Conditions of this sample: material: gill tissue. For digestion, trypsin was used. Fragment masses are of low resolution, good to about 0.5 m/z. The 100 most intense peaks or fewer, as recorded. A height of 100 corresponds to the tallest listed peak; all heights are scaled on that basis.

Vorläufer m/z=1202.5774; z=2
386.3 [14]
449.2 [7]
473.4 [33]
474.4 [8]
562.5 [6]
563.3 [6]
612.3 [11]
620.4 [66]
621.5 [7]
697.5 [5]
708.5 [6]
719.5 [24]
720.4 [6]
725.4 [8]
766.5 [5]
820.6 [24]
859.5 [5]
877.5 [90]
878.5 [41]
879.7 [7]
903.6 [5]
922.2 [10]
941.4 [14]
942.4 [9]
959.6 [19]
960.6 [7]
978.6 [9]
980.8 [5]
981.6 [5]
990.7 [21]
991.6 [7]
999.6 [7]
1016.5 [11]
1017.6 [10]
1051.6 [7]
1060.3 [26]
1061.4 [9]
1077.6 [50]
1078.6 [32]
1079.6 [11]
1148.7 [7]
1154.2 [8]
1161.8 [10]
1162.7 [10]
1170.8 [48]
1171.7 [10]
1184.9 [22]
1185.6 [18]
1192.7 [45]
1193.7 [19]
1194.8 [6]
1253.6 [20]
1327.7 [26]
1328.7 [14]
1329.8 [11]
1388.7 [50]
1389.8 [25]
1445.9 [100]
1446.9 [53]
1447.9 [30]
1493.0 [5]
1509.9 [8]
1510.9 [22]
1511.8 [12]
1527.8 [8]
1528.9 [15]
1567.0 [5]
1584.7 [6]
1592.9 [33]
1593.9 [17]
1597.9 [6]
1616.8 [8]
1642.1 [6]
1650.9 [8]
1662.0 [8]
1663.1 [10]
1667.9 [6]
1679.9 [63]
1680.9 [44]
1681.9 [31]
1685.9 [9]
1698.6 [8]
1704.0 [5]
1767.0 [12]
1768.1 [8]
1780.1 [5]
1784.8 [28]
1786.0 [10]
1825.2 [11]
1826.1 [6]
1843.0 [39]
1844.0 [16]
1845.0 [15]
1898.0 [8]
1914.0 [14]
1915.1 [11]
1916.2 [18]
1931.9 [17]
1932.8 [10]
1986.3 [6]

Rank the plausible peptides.
IGDYLYSM[Oxidation]GPVDSLGTVFSPNR, secure, 99%

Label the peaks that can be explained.
386.3 = y3 | 449.2 = b4 | 473.4 = y4 | 474.4 = y4+i | 562.5 = b5 | 620.4 = y5 | 621.5 = y5+i | 697.5 = a6 | 719.5 = y6 | 720.4 = y6+i | 725.4 = b6 | 820.6 = y7 | 859.5 = y8-H2O | 877.5 = y8 | 878.5 = y8+i | 922.2 = y17^2 | 959.6 = b8 | 960.6 = b8+i | 978.6 = y18^2 | 990.7 = y9 | 991.6 = y9+i | 999.6 = b9-NH3 | 1016.5 = b9 | 1060.3 = y19^2 | 1077.6 = y10 | 1078.6 = y10+i | 1192.7 = y11 | 1327.7 = b12 | 1328.7 = b12+i | 1388.7 = y13 | 1389.8 = y13+i | 1445.9 = y14 | 1446.9 = y14+i | 1509.9 = b14-H2O | 1527.8 = b14 | 1584.7 = b15 | 1592.9 = y15 | 1593.9 = y15+i | 1662.0 = y16-H2O | 1667.9 = b16-H2O | 1679.9 = y16 | 1680.9 = y16+i | 1685.9 = b16 | 1767.0 = b17-H2O | 1768.1 = b17-H2O+i | 1784.8 = b17 | 1786.0 = b17+i | 1843.0 = y17 | 1844.0 = y17+i | 1914.0 = b18-H2O | 1915.1 = b18-H2O+i

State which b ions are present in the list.
b4, b5, b6, b8, b9, b12, b14, b15, b16 and b17.

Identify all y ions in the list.
y3, y4, y5, y6, y7, y8, y9, y10, y11, y13, y14, y15, y16, y17, y18 and y19.

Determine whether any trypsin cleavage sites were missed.
Missed cleavages: none.